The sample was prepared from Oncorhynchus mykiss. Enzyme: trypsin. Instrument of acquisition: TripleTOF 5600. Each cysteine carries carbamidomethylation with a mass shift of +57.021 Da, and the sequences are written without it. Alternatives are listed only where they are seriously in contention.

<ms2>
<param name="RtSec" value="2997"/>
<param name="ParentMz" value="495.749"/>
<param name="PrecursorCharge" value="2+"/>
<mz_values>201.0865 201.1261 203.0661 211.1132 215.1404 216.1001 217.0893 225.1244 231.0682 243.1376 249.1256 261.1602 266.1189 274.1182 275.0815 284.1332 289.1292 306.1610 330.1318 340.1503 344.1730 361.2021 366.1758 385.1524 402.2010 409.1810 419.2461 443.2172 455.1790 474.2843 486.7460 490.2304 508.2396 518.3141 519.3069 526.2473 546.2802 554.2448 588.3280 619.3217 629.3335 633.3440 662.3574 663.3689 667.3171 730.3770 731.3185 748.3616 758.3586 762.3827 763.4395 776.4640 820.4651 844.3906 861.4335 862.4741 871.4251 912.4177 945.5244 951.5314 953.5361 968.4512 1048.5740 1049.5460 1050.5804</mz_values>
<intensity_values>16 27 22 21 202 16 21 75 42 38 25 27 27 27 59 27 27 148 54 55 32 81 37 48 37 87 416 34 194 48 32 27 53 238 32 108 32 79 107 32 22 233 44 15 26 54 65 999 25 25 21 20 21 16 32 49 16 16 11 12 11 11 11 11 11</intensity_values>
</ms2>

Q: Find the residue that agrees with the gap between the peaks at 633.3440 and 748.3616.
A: A residue mass of 115.0269, that of aspartate (D), matches the observed gap of 115.0176.

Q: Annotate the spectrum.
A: {"306.1610": "y2", "419.2461": "y3", "518.3141": "y4", "633.3440": "y5", "748.3616": "y6", "243.1376": "b2", "289.1292": "y2-17", "366.1758": "y6-17^2", "225.1244": "b2-18", "340.1503": "b3-18", "455.1790": "b4-18", "554.2448": "b5-18", "215.1404": "a2", "486.7460": "parent-18^2", "330.1318": "internal-DDV", "443.2172": "internal-LDDV"}

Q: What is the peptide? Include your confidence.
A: ELDDVLMR - near certain

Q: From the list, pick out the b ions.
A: b2.

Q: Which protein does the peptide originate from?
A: Ketimine reductase mu-crystallin (GSONMT00063562001, A0A060WZA1), residues 233 to 240; number of other genes with the same peptide: 1.